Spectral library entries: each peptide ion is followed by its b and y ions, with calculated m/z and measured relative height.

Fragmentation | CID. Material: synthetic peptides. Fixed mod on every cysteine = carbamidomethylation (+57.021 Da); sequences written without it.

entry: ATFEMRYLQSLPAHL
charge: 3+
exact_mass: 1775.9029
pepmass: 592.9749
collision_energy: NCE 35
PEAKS
173.09; 2 "b2"
219.13; 1 "y4 2+"
269.16; 5 "y2"
275.67; 1 "y5 2+"
340.20; 2 "y3"
383.22; 8 "y7 2+"
437.25; 92 "y4"
439.76; 4 "y8 2+"
449.20; 5 "b4"
450.21; 4 "b7 2+"
506.75; 20 "b8 2+"
521.29; 3 "y9 2+"
550.33; 13 "y5"
570.78; 33 "b9 2+"
580.24; 2 "b5"
599.34; 5 "y10 2+"
614.29; 24 "b10 2+"
637.37; 46 "y6"
664.86; 38 "y11 2+"
670.84; 42 "b11 2+"
729.38; 42 "y12 2+"
736.34; 3 "b6"
754.88; 1 "b13 2+"
765.43; 26 "y7"
802.92; 100 "y13 2+"
823.41; 4 "b14 2+"
853.44; 2 "y14 2+"
899.41; 7 "b7"
1012.49; 8 "b8"
1227.58; 1 "b10"

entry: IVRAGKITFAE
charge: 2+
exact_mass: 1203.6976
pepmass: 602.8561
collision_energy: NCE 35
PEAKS
213.16; 6 "b2"
219.10; 24 "y2"
249.16; 20 "b5 2+"
313.21; 5 "b6 2+"
354.70; 3 "y6 2+"
366.17; 10 "y3"
369.26; 59 "b3"
383.21; 2 "y7 2+"
420.28; 12 "b8 2+"
440.30; 12 "b4"
467.21; 14 "y4"
493.81; 37 "b9 2+"
496.78; 7 "y9 2+"
497.32; 39 "b5"
529.33; 100 "b10 2+"
546.31; 10 "y10 2+"
580.30; 13 "y5"
625.41; 55 "b6"
708.39; 6 "y6"
738.50; 74 "b7"
765.41; 5 "y7"
836.45; 12 "y8"
839.55; 34 "b8"
986.61; 20 "b9"
992.55; 7 "y9"
1057.65; 9 "b10"
1091.62; 1 "y10"

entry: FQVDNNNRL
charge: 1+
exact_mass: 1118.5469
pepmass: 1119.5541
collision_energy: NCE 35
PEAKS
402.25; 2 "y3"
516.29; 3 "y4"
630.33; 100 "y5"
745.36; 4 "y6"
832.36; 1 "b7"
844.43; 2 "y7"
972.49; 3 "y8"
988.46; 16 "b8"

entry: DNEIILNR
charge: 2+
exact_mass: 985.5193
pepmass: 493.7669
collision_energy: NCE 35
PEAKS
175.12; 5 "y1"
230.08; 17 "b2"
258.17; 5 "y4 2+"
289.16; 21 "y2"
359.12; 34 "b3"
379.23; 3 "y6 2+"
402.25; 61 "y3"
436.25; 4 "y7 2+"
472.20; 73 "b4"
515.33; 100 "y4"
585.29; 28 "b5"
628.41; 44 "y5"
698.37; 12 "b6"
757.46; 18 "y6"
812.41; 3 "b7"

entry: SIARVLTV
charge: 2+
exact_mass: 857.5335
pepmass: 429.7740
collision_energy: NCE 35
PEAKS
201.12; 26 "b2"
219.13; 63 "y2"
272.16; 2 "b3"
320.71; 1 "b6 2+"
329.72; 13 "y6 2+"
332.22; 4 "y3"
371.23; 29 "b7 2+"
386.26; 2 "y7 2+"
527.33; 8 "b5"
587.39; 4 "y5"
640.41; 100 "b6"
658.42; 74 "y6"
741.46; 39 "b7"